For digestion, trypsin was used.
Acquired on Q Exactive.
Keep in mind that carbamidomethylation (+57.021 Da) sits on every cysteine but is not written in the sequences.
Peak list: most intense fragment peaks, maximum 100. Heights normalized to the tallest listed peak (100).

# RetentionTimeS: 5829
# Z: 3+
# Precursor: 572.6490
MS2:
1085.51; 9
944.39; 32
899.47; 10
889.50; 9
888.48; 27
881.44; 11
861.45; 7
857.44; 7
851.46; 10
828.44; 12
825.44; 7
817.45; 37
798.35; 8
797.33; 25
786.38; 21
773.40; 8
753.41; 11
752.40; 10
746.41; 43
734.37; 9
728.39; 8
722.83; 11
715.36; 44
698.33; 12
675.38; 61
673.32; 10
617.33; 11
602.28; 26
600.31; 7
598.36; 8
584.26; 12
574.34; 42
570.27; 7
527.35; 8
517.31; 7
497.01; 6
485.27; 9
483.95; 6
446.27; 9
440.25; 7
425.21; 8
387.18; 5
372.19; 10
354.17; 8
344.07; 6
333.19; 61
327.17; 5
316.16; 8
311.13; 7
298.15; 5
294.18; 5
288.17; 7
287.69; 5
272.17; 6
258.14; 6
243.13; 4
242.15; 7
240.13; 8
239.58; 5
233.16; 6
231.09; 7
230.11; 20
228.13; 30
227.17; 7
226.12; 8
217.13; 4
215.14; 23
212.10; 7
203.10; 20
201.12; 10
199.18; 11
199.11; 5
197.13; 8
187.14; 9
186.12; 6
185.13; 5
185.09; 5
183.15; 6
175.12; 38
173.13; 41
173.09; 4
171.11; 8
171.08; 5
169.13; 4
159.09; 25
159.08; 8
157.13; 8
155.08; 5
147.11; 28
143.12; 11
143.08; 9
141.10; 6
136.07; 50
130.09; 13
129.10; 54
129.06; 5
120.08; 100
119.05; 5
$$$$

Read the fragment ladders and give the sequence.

In neutral form, the 3+ precursor at m/z 572.6490 has a mass of 1714.925 Da.

y series, C-terminal end first, starting from the mass of water plus a proton (19.018):
y1 147.11: +128.09 = K
y2 333.19: +186.08 = W
y3 446.27: +113.08 = L/I
y4 517.31: +71.04 = A
y5 574.34: +57.03 = G
y6 675.38: +101.04 = T
y7 746.41: +71.03 = A
y8 817.45: +71.04 = A
y9 888.48: +71.03 = A
Going from the last y ion to the whole peptide (MH+): 827.45 = a gap (residues unknown)

b ladder, read from the N-terminal end, beginning with a proton (1.007):
b2 231.09: +230.08 = a gap that could be E + T
b ion 602.28: +371.19 = a gap (residues unknown)
b ion 715.36: +113.08 = L/I
b ion 828.44: +113.08 = L/I
b ion 899.47: +71.03 = A

From these steps alone: [gap 230.08][gap 371.19]LLAAATGALWK. L stands for leucine or isoleucine, which have the same mass.

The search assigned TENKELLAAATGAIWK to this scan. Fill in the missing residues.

TE accounts for the 230.08 gap (calc. 230.090).
NKE accounts for the 371.19 gap (calc. 371.180).
Total: 1714.925 Da calculated, 1714.925 Da from the precursor.

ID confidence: 0.99
Interpreted peaks:
- 147.11: y1 +K
- 333.19: y2 +W
- 446.27: y3 +I
- 517.31: y4 +A
- 574.34: y5 +G
- 675.38: y6 +T
- 746.41: y7 +A
- 817.45: y8 +A
- 888.48: y9 +A
- 231.09: b2 +TE
- 602.28: b5 +NKE
- 715.36: b6 +L
- 828.44: b7 +L
- 899.47: b8 +A
- 600.31: b12^2+
- 129.10: y1-H2O
- 130.09: y1-NH3
- 316.16: y2-NH3
- 728.39: y7-H2O
- 584.26: b5-H2O
- 698.33: b6-NH3
- 203.10: a2
- 212.10: int. ATG-H2O
- 230.11: int. ATG
- 242.15: int. GAI
- 354.17: int. ENK-H2O
- 372.19: int. ENK
- 485.27: int. NKEL
- 159.09: W immonium